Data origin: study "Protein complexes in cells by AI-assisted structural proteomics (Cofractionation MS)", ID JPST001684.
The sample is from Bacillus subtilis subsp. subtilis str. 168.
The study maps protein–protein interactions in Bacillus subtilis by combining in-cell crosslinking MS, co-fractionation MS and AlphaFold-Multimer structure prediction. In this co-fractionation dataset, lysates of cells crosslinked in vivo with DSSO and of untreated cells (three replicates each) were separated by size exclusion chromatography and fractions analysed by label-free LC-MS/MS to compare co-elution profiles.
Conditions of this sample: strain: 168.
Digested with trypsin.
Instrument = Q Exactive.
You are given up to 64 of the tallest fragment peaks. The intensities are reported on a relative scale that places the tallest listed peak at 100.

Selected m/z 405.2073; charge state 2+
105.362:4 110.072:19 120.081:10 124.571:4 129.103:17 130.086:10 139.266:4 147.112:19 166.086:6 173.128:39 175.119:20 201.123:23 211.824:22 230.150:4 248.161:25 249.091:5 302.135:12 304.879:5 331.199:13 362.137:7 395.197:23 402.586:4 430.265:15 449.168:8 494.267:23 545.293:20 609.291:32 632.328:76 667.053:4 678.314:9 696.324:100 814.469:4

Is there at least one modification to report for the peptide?
Yes, it has oxidation on M5.

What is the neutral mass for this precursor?
808.400 Da, which is the difference m/z − 1.00728 multiplied by 2.

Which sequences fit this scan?
ISDVM[+15.9949]TK
How sure: confident
Runners-up: none

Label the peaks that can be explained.
y1 = 147.11 | y2 = 248.16 | y3 = 395.20 | y4 = 494.27 | y5 = 609.29 | y6 = 696.32 | b2 = 201.12 | y1-H2O = 129.10 | y1-NH3 = 130.09 | y2-H2O = 230.15 | y3-CH4SO = 331.20 | y4-CH4SO = 430.27 | y5-CH4SO = 545.29 | y6-CH4SO = 632.33 | y6-H2O = 678.31 | a2 = 173.13 | internal M[+15.9949]T = 249.09 | internal SDV = 302.14 | internal DVM[+15.9949] = 362.14 | internal SDVM[+15.9949] = 449.17

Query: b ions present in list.
b2.

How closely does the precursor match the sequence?
We calculate m/z 405.2073, so the error is 0.0 ppm.

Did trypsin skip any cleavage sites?
No site was missed.

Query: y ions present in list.
y1, y2, y3, y4, y5 and y6.